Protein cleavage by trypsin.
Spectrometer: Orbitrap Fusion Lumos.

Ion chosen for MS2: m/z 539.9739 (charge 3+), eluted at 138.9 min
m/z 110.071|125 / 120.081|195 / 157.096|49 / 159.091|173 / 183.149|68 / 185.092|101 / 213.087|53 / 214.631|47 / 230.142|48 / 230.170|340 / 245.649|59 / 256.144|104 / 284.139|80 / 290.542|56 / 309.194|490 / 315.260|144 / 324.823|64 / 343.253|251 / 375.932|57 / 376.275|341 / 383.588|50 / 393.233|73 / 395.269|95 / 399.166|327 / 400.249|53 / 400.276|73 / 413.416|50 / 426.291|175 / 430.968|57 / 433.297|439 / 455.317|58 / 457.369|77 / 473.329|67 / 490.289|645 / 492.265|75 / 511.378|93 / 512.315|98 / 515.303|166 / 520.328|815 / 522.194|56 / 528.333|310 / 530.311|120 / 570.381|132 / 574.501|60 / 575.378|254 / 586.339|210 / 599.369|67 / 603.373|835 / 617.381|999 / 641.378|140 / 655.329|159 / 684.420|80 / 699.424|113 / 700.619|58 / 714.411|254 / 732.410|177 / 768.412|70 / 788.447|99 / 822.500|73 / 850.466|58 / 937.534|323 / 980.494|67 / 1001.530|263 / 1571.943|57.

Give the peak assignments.
376.28 [y1]; 433.30 [y2]; 520.33 [y3]; 617.38 [y4]; 309.19 [y4^2+]; 732.41 [y5]; 343.25 [b1]; 490.29 [b2]; 603.37 [b3]; 1001.53 [b6]; 599.37 [y4-18]; 426.29 [b2-64]; 937.53 [b6-64]; 315.26 [a1]; 575.38 [a3]; 157.10 [internal PS-28]; 185.09 [internal PS]; 213.09 [internal DP]; 256.14 [internal PW-28]; 284.14 [internal PW]; 399.17 [internal PWD]; 159.09 [W immonium]; 230.17 [intact tag]

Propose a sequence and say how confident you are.
[TMT6plex]-IM[Oxidation]LPWDPSGK[TMT6plex]
Confidence in the match: confident, 99%

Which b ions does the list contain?
b1, b2, b3 and b6.

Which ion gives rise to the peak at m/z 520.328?
The peak at m/z 520.328 is assigned to y3, which represents the last 3 residues (SGK), charge 1+.

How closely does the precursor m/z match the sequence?
From the calculated m/z, 539.9740, an error of -0.2 ppm follows.